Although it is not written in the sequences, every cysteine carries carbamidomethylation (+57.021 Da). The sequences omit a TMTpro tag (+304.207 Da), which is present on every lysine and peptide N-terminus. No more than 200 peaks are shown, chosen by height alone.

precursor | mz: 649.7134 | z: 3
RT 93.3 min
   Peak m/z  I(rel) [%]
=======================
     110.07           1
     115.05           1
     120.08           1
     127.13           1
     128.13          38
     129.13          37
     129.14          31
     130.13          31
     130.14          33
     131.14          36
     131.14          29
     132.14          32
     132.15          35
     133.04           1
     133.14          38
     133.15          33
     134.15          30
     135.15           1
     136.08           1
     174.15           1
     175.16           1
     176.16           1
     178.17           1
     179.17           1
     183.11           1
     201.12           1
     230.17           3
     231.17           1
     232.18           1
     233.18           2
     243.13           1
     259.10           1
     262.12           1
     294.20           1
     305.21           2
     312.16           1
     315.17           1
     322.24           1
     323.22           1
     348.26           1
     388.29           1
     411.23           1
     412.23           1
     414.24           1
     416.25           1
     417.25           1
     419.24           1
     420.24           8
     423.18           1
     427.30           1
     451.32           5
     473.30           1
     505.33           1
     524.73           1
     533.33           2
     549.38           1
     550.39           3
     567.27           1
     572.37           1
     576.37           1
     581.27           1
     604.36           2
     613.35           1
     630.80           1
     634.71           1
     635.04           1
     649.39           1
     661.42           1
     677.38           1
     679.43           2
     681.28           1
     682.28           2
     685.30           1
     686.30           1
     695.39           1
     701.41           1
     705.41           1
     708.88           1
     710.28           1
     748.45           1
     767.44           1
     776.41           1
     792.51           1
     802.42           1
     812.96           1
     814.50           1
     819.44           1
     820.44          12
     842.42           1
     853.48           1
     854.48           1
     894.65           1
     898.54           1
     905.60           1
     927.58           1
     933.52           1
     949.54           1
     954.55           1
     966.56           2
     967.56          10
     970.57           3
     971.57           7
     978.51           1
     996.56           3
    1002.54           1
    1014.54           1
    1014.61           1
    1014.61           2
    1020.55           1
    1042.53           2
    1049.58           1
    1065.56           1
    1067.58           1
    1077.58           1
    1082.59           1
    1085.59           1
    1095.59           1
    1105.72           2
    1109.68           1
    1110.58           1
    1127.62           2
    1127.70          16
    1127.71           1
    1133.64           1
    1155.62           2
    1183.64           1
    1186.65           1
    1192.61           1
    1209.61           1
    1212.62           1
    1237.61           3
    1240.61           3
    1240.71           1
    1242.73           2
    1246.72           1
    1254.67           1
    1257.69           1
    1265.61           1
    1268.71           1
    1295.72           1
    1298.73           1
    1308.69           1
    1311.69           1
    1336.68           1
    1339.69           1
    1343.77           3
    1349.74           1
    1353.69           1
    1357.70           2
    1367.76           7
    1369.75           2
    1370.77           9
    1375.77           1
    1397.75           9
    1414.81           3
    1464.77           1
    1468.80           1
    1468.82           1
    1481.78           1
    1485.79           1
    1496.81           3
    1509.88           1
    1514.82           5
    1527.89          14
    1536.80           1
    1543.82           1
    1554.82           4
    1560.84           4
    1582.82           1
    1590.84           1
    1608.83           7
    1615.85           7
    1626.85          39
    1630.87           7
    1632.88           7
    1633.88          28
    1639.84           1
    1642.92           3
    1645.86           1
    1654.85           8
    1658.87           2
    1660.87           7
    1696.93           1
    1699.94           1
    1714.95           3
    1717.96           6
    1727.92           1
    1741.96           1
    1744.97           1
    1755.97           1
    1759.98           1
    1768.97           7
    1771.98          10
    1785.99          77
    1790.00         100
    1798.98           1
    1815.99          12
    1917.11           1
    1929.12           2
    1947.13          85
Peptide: DLATDLSLIEVK and a sodium ion in place of a proton (+21.982 Da), position not fixed by the fragments
Probability: 0.40
Also possible: something else (prob. 0.60)
Neutral mass: 1946.118 Da
Fragment matches:
| m/z | ion |
|---|---|
| 451.32 | y1 |
| 550.39 | y2 |
| 701.41 | y3 |
| 814.50 | y4 |
| 927.58 | y5 |
| 1014.61 | y6 |
| 1127.70 | y7 |
| 1242.73 | y8 |
| 1343.77 | y9 |
| 1414.81 | y10 |
| 1527.89 | y11 |
| 420.24 | b1 |
| 533.33 | b2 |
| 604.36 | b3 |
| 705.41 | b4 |
| 820.44 | b5 |
| 933.52 | b6 |
| 1020.55 | b7 |
| 1133.64 | b8 |
| 1246.72 | b9 |
| 1397.75 | b10 |
| 1496.81 | b11 |
| 1109.68 | y7-18 |
| 613.35 | y8-17^2 |
| 1509.88 | y11-18 |
| 802.42 | b5-18 |
| 1002.54 | b7-18 |
| 505.33 | a2 |
| 576.37 | a3 |
| 1369.75 | a10 |
| 1468.82 | a11 |
| 1947.13 | parent |
| 305.21 | whole tag |
| 127.13 | tag reporter |
| 128.13 | tag reporter |
| 129.13 | tag reporter |
| 129.14 | tag reporter |
| 130.13 | tag reporter |
| 130.14 | tag reporter |
| 131.14 | tag reporter |
| 131.14 | tag reporter |
| 132.14 | tag reporter |
| 132.15 | tag reporter |
| 133.14 | tag reporter |
| 133.15 | tag reporter |
| 134.15 | tag reporter |
| 135.15 | tag reporter |

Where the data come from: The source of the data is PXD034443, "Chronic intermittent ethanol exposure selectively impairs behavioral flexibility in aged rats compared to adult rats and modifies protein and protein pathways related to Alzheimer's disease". Biological source: Rattus norvegicus. The sample: material: hippocampus; time: aged (70 weeks old at start); tmt mix: ethanol gavage and water gavage rats; fraction: 1. Peptides were produced with trypsin as the protease. Measurements were performed with Q Exactive HF as the instrument.